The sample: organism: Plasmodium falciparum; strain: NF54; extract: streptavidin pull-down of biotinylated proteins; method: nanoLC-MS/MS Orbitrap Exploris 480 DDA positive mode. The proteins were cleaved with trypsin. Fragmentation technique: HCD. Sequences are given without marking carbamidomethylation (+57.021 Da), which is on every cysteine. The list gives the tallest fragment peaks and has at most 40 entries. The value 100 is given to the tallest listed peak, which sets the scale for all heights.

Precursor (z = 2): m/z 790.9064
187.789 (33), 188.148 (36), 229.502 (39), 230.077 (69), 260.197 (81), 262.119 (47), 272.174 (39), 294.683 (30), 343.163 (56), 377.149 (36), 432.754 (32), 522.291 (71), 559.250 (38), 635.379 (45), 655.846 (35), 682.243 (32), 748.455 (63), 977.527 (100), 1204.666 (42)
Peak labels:
* 260.197 = y2+
* 522.291 = y4+
* 635.379 = y5+
* 748.455 = y6+
* 977.527 = y8+
* 1204.666 = y10+
* 262.119 = b2+
* 377.149 = b3+
* 230.077 = internal-ND
* 343.163 = internal-DNI
Best match: FNDNINDILFDLK 0.99
PTMs: none | Formula: C72H109N17O23 | Order not shown by the fragments: F1-N2, N4-I5, N6-D7, F10-D11, L12-K13